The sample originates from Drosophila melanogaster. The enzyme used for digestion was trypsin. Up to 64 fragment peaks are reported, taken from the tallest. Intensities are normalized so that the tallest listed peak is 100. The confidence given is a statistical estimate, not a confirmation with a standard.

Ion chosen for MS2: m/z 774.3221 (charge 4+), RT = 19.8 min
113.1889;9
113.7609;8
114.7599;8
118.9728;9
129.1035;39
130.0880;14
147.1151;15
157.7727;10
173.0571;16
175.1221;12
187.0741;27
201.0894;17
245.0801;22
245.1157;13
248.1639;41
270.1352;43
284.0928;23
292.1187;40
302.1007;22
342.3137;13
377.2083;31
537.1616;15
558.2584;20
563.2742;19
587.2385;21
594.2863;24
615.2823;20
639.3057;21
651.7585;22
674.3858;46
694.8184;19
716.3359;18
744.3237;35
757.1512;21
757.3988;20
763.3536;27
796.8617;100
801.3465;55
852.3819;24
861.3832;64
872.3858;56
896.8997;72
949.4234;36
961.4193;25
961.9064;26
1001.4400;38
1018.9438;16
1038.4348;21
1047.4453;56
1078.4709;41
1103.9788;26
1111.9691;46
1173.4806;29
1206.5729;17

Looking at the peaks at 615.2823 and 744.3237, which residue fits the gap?
A gap of 129.0414 fits glutamate (E), residue mass 129.0426.

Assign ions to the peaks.
147.1151 (y1 +K) | 248.1639 (y2 +T) | 377.2083 (y3 +E) | 563.2742 (y5 +AD) | 763.3536 (y7 +EA) | 949.4234 (y9 +GE) | 1078.4709 (y10 +E) | 1206.5729 (y11 +K) | 639.3057 (y12^2 +A) | 796.8617 (y15^2 +GEE) | 861.3832 (y16^2 +E) | 896.8997 (y17^2 +A) | 961.4193 (y18^2 +E) | 1018.9438 (y19^2 +D) | 1047.4453 (y20^2 +G) | 1111.9691 (y21^2 +E) | 558.2584 (b6) | 615.2823 (b7 +G) | 744.3237 (b8 +E) | 801.3465 (b9 +G) | 872.3858 (b10 +A) | 1001.4400 (b11 +E) | 1173.4806 (b13 +GD) | 587.2385 (b13^2) | 651.7585 (b14^2 +E) | 129.1035 (y1-H2O) | 130.0880 (y1-NH3) | 694.8184 (y13-H2O^2) | 852.3819 (y16-H2O^2) | 1038.4348 (y20-H2O^2) | 173.0571 (int GD) | 187.0741 (int EG) | 201.0894 (int AE) | 245.0801 (int DE) | 284.0928 (int DGE-H2O) | 302.1007 (int DGE)

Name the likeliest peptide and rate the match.
1) KEGAGDGEGAEGDEAEGEEAKEGEEAADETK (confidence 0.99)

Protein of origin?
Zinc finger protein on ecdysone puffs (Pep, P41073), residues 398 to 428; it is shared, with other genes numbering 1.

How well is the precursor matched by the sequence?
The calculated value is m/z 774.3236, and the resulting error is -2.0 ppm.